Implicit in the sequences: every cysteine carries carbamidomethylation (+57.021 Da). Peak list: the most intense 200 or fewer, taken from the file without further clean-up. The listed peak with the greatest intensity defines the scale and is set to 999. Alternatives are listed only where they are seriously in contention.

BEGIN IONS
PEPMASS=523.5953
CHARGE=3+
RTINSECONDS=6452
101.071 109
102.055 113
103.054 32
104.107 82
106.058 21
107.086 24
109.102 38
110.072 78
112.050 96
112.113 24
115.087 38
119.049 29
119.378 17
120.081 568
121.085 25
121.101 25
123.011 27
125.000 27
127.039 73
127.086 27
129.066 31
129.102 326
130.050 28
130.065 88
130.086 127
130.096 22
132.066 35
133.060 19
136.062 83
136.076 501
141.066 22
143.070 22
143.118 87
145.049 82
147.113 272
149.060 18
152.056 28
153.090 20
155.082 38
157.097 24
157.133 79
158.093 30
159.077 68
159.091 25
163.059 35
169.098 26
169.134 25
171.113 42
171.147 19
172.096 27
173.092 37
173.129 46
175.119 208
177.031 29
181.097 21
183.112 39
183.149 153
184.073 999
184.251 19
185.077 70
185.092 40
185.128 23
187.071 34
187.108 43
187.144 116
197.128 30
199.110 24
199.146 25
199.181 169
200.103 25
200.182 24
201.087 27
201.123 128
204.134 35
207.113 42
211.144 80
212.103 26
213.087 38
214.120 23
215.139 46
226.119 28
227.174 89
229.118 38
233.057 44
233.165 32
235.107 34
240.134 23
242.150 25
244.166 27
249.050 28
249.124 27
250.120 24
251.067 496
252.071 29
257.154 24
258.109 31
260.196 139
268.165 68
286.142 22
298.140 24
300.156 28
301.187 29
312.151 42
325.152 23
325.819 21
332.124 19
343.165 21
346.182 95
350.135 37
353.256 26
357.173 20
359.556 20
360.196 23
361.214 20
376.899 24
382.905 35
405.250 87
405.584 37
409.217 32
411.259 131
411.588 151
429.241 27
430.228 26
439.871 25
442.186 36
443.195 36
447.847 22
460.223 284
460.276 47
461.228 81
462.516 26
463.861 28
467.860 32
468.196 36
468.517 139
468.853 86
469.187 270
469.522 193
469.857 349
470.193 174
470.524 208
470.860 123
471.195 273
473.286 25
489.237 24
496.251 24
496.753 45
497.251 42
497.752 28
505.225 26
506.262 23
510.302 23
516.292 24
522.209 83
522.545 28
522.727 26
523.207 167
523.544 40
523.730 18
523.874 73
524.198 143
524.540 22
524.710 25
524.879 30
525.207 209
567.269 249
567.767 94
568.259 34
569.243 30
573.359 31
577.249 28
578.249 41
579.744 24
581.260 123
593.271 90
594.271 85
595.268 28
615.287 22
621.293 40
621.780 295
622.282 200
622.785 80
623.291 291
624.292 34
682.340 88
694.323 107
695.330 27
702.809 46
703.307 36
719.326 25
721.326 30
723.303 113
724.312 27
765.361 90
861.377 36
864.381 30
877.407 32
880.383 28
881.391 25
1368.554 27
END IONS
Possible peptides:
* LLIDSFDAAYNGNR	firm, 99%
Mods: none
Molecular formula: C69H105N19O23
Calculated mass: 1567.7631 Da
Explained intensity: 19%
Backbone bonds with an ion: 8 of 13
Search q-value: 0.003
Protein: NodB homology domain-containing protein (D9Q98_009940, A0A9D4YSN3)
Neutral mass: 1567.764 Da
Fragment matches:
  120.081 F immonium
  136.076 Y immonium
  623.291 y5
  460.223 y4
  175.119 y1
  199.181 a2
  694.323 y6
  346.182 y3
  765.361 y7
  227.174 b2
  461.228 y4 isotope
  312.151 y5 2+
  350.135 internal DSF
  443.195 y4-NH3
  624.292 y5 isotope
  258.109 internal DAA
  158.093 y1-NH3
  880.383 y8
  695.330 y6 isotope
  505.225 y9-H2O 2+
  881.391 y8 isotope
  121.085 F immonium isotope
  200.182 a2 isotope
  332.124 internal DSF-H2O

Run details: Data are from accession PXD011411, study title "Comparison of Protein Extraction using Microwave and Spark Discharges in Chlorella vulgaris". The sample analysed here came from Chlorella vulgaris. Recorded for this sample: material: whole cells; treatment: spark discharge; extract: pellet; time: directly processed. The sample was digested using trypsin. Setup: Q Exactive, HCD.